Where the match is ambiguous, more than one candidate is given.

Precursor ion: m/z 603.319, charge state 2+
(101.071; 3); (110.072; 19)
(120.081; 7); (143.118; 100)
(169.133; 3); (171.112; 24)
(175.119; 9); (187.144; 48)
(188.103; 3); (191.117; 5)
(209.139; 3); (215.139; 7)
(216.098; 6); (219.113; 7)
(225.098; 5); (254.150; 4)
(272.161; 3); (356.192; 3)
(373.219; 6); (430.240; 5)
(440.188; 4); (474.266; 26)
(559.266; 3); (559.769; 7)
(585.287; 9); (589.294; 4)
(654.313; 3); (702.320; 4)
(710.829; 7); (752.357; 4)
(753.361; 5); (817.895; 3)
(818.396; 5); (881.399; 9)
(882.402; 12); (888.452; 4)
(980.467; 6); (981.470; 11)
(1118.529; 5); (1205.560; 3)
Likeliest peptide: FAVNTDAQALR
Match confidence: 40%
Next best: none found
Observed mass: 1204.623 Da
Assigned peaks: Q immonium = 101.071; F immonium = 120.081; y1 = 175.119; a2 = 191.117; b2 = 219.113; b7-NH3 = 702.320; y8 = 888.452

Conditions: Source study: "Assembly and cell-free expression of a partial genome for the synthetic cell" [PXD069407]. Recorded for this sample: material: cell-free expression reaction (PURE system); time: 16 h at 37 °C; extract: tryptic digest. Protein digestion was performed with trypsin. Instrument used: Q Exactive.